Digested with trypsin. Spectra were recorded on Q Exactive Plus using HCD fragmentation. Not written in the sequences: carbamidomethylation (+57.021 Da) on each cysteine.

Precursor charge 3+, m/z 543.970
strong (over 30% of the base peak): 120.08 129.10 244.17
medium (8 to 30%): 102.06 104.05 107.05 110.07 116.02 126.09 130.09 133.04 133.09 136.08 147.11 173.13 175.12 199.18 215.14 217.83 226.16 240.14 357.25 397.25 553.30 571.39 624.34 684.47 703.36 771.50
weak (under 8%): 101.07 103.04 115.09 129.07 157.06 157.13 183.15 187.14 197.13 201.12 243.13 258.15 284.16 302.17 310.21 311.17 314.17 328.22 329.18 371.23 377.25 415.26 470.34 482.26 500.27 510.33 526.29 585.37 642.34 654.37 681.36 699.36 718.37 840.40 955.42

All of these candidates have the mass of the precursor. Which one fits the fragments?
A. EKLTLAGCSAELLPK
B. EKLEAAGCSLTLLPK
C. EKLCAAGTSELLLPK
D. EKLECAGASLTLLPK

EKLEAAGCSLTLLPK, labeled B. Looking at matched b and y ions, we get 7 for A, 12 for B, 6 for C and 10 for D.

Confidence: secure
Marked peaks: y1 +K = 147.11, y2 +P = 244.17, y3 +L = 357.25, y4 +L = 470.34, y5 +T = 571.39, y6 +L = 684.47, y7 +S = 771.50, b2 +EK = 258.15, b3 +L = 371.23, b4 +E = 500.27, b6 +AA = 642.34, b7 +G = 699.36, y1-H2O = 129.10, y1-NH3 = 130.09, y2-H2O = 226.16, y7-H2O++ = 377.25, b2-H2O = 240.14, b4-H2O = 482.26, b5-H2O = 553.30, b6-H2O = 624.34, b7-H2O = 681.36, a1 = 102.06, int(AG-CO) = 101.07, int(AG) = 129.07, int(SL-CO) = 173.13, int(LT-CO) = 187.14, int(LT-H2O) = 197.13, int(SL) = 201.12, int(LT) = 215.14, int(LE) = 243.13, int(SLT-H2O) = 284.16, int(SLT) = 302.17, int(LTL-H2O) = 310.21, int(LEA) = 314.17, int(LTL) = 328.22, int(SLTL) = 415.26, imm(C(cam)) = 133.04